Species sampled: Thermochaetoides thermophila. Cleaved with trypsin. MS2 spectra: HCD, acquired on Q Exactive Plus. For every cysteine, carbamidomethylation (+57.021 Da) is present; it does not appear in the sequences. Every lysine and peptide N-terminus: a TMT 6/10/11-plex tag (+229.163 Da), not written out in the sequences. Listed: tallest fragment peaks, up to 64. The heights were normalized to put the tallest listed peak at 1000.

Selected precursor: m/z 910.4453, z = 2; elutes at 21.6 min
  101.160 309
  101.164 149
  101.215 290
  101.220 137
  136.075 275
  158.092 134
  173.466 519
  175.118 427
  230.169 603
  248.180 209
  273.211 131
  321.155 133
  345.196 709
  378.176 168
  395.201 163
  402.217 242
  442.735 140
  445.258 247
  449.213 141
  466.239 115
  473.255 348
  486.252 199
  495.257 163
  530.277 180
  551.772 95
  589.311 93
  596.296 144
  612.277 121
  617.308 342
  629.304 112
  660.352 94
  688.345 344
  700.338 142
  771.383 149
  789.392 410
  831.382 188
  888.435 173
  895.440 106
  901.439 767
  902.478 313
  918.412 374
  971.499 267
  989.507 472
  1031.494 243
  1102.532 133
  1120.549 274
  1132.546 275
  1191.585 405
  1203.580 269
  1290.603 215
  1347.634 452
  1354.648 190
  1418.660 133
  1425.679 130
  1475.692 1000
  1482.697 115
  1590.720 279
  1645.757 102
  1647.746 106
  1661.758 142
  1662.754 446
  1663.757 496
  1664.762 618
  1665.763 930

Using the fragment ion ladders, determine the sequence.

At charge 2+, a precursor m/z of 910.4453 gives a neutral mass of 1818.876 Da.

y ladder, starting at 19.018 for water plus a proton, read from the C-terminus:
y1 175.118: +156.100 = R
y3 395.201: +220.083 = maybe G + Y; order not shown
y4 466.239: +71.038 = A
y5 629.304: +163.065 = Y
y6 700.338: +71.034 = A
y7 831.382: +131.044 = M
y8 918.412: +87.030 = S
y9 1031.494: +113.082 = L/I
y10 1132.546: +101.052 = T
y11 1203.580: +71.034 = A
y12 1290.603: +87.023 = S
y13 1347.634: +57.031 = G
y14 1418.660: +71.026 = A
y15 1475.692: +57.032 = G
Remaining mass between the last y ion and MH+: 344.19 = D with the terminal +229.16

b series, N-terminal residue first, counted from a proton (1.007):
b1 345.196: +344.189 = D with the terminal +229.16
b2 402.217: +57.021 = G
b3 473.255: +71.038 = A
b4 530.277: +57.022 = G
b5 617.308: +87.031 = S
b6 688.345: +71.037 = A
b7 789.392: +101.047 = T
b8 902.478: +113.086 = L/I
b9 989.507: +87.029 = S
b10 1120.549: +131.042 = M
b11 1191.585: +71.036 = A
b12 1354.648: +163.063 = Y
b13 1425.679: +71.031 = A
b14 1482.697: +57.018 = G
b15 1645.757: +163.060 = Y
MH+ - H2O - last b ion: 156.12 = R

The match is DGAGSATLSMAYAGYR (calculated mass 1818.877 Da). The steps do not tell L from I, so the letters chosen there are not shown by the ladders.

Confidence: 99%
Marked peaks: 136.075 = imm Y, 158.092 = y1-NH3, 175.118 = y1, 230.169 = tag ion, 321.155 = y2-NH3, 345.196 = b1, 378.176 = y3-NH3, 395.201 = y3, 402.217 = b2, 445.258 = a3, 449.213 = y4-NH3, 466.239 = y4, 473.255 = b3, 530.277 = b4, 589.311 = a5, 612.277 = y5-NH3, 617.308 = b5, 629.304 = y5, 660.352 = a6, 688.345 = b6, 700.338 = y6, 771.383 = b7-H2O, 789.392 = b7, 831.382 = y7, 901.439 = p-H2O++, 902.478 = b8, 918.412 = y8, 971.499 = b9-H2O, 989.507 = b9, 1031.494 = y9, 1102.532 = b10-H2O, 1120.549 = b10, 1132.546 = y10, 1191.585 = b11, 1203.580 = y11, 1290.603 = y12, 1347.634 = y13, 1354.648 = b12, 1418.660 = y14, 1425.679 = b13, 1475.692 = y15, 1482.697 = b14, 1645.757 = b15